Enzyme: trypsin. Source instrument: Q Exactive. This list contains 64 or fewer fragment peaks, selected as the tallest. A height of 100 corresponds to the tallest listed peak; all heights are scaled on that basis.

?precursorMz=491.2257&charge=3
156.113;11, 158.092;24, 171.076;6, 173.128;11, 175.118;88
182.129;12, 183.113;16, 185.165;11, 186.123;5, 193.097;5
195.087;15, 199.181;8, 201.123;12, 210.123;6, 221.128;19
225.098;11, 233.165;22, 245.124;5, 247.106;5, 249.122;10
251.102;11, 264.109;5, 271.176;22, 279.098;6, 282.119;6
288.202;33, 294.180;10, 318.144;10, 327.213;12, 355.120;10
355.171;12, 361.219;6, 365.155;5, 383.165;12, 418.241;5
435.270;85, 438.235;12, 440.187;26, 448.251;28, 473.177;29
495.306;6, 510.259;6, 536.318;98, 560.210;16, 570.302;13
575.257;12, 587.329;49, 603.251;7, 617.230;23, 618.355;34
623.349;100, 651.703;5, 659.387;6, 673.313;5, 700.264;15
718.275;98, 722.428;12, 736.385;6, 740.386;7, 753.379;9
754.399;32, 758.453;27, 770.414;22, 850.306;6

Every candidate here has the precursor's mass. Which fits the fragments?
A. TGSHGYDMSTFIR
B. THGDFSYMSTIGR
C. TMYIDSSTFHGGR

A, sequence TGSHGYDMSTFIR. The b and y ions that match come to 9 for A, 1 for B and 1 for C.

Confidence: 99%
Ion assignments:
y(5)	623.349
b(7)	718.275
y(4)	536.318
y(1)	175.118
y(3)	435.270
y(2)	288.202
int HGYD	473.177
b(5)	440.187
y(1)-NH3	158.092
y(2)-NH3	271.176
int TF-CO	221.128
int HG	195.087
b(7)-H2O	700.264
a(4)	355.171
a(6)	575.257
b(4)	383.165
int YD-CO	251.102
int SH	225.098
int TF	249.122
b(6)	603.251
y(6)-H2O	736.385
int GSH	282.119
int YD	279.098
int GSH-H2O	264.109
y(3)-NH3	418.241
b(4)-H2O	365.155